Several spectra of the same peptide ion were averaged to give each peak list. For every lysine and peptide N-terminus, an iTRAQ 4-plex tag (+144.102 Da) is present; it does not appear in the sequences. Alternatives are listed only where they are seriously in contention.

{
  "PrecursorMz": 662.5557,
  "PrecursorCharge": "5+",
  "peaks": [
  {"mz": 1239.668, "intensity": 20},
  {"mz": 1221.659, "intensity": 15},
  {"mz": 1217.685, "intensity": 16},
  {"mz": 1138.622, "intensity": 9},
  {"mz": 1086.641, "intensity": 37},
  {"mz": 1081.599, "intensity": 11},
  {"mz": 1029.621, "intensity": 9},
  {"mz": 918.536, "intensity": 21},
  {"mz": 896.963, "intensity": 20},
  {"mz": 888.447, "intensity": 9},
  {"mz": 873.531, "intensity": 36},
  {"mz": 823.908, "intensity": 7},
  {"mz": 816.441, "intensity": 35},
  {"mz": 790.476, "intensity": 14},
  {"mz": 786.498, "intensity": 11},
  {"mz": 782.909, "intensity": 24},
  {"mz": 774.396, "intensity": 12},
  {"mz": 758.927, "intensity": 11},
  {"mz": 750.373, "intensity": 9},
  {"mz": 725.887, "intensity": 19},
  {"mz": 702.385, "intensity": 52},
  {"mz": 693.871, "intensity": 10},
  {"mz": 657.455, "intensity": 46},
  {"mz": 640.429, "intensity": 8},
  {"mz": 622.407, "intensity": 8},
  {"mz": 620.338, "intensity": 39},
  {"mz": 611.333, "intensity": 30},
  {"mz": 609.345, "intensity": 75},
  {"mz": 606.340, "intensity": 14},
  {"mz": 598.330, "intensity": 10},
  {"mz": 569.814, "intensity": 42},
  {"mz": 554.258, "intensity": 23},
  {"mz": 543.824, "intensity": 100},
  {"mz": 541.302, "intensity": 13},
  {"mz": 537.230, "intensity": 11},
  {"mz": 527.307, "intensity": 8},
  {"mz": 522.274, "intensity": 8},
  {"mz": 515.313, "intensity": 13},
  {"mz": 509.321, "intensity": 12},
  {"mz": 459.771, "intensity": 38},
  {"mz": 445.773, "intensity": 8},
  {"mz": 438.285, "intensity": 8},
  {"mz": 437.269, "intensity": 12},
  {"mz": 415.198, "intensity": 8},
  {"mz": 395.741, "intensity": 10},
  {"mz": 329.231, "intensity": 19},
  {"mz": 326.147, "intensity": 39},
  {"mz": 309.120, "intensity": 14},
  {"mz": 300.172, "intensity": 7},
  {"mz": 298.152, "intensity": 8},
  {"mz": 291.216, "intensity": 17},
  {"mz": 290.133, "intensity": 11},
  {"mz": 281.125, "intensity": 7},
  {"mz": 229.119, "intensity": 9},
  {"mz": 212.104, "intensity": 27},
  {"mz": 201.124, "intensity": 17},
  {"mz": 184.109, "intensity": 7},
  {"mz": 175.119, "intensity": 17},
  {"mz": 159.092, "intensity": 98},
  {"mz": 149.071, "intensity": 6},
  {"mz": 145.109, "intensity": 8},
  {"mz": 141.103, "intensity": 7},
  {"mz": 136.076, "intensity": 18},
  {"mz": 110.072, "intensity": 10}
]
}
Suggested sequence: KLMEQYGTPNNIDIWMGGVSEPLKR [99%]
Elemental formula: C139[13C]9H238N37[15N]3O41S2
Calculated mass: 3307.7423 Da
Order not fixed by the main ion series: K1-E4, P9-N10, G18-V19, P22-K24
Fragment matches:
y9(2+)	543.824
imm W	159.092
y10(2+)	609.345
y11(2+)	702.385
y4	657.455
b7(2+)	569.814
internal-PNN	326.147
b8(2+)	620.338
b5(2+)	459.771
y9	1086.641
y6	873.531
y13(2+)	816.441
b8-H2O(2+)	611.333
internal-PN	212.104
b11(2+)	782.909
internal-PNNID	554.258
b5	918.536
b8	1239.668
b13(2+)	896.963
b10(2+)	725.887
y4(2+)	329.231
imm Y	136.076
y1	175.119
internal-ID-CO	201.124
y10	1217.685
b8-H2O	1221.659
b4	790.476
y8(2+)	515.313
b6(2+)	541.302
b11-NH3(2+)	774.396
y6(2+)	437.269
y12(2+)	758.927
b6	1081.599
y5	786.498
y11-NH3(2+)	693.871
b4(2+)	395.741
b13-NH3(2+)	888.447
b7	1138.622
y8	1029.621
internal-ID	229.119
y4-NH3	640.429
internal-DIW	415.198
intact tag	145.109
internal-IW	300.172
internal-PN-CO	184.109

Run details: This sample is of Plasmodium falciparum origin. The spectra were recorded with HCD fragmentation.